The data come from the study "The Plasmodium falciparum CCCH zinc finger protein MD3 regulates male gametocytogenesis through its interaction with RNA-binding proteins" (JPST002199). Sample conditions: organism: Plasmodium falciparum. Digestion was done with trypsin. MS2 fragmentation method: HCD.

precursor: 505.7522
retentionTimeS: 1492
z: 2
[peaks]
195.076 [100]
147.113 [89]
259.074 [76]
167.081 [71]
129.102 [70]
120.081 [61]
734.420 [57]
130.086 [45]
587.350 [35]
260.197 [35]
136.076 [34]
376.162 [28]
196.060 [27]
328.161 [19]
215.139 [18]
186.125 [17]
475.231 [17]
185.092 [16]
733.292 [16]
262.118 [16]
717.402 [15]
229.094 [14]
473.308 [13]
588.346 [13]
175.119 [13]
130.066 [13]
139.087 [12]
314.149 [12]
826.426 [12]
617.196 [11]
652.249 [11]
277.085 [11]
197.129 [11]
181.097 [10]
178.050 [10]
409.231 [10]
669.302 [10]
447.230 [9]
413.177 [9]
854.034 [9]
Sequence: EM[+15.9949]FNNVLK - 99%
PTMs: oxidation on M2 | Monoisotopic mass: 1009.4903 Da | Precursor error: -0.4 ppm | Bond coverage: 5 of 7 | Observed mass: 1009.490 Da | Stretches of unproven order: E1-M2, N5-V6
Fragment assignments: 147.113: y1, 259.074: b2-H2O, 129.102: y1-H2O, 120.081: immonium F, 734.420: y6, 130.086: y1-NH3, 587.350: y5, 260.197: y2, 376.162: int FNN, 328.161: int NNV, 475.231: int FNNV, 733.292: b6-H2O, 262.118: int FN, 229.094: int NN, 473.308: y4, 277.085: b2